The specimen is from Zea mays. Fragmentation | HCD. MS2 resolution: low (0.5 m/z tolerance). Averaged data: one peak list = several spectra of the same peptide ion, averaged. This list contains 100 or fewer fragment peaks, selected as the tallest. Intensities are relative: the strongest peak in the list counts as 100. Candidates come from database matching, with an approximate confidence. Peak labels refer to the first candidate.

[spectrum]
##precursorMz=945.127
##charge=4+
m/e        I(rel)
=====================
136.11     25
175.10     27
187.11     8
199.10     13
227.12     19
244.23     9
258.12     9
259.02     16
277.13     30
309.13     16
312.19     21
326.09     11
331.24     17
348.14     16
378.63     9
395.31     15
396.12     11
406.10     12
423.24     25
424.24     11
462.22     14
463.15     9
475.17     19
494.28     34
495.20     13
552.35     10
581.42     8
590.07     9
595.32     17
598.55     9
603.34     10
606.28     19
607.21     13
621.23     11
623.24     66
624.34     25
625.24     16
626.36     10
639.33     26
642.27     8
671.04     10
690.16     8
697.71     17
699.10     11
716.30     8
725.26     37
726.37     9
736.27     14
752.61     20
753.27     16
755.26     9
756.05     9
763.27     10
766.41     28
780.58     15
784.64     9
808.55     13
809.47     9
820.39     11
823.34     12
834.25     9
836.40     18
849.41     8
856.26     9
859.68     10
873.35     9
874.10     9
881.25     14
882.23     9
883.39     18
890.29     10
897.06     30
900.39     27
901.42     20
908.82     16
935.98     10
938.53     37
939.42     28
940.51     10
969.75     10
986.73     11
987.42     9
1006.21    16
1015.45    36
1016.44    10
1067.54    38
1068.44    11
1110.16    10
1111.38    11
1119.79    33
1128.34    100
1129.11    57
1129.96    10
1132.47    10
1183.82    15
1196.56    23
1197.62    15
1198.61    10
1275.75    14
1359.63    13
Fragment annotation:
175.10  y1
312.19  y2
475.17  y3
603.34  y4
766.41  y5
938.53  y7
1067.54  y8
1196.56  y9
1359.63  y10
986.73  y16^2
1128.34  y19^2
277.13  b2
348.14  b3
462.22  b4
753.27  b6
900.39  b7
1110.16  b20^2
736.27  b6-NH3
136.11  imm(Y)
901.42  b7 isotope
939.42  y7 isotope
1068.44  y8 isotope
1197.62  y9 isotope
Putative peptide: M(ox)EANYQM(ox)PPN(deam)NAEPEGPEEGEAYEEGDYQYHR
Probability correct: 50%
Competing matches: M(ox)EANYQM(ox)PPNN(deam)AEPEGPEEGEAYEEGDYQYHR (confidence 45%)
The doubt is over which residue is modified.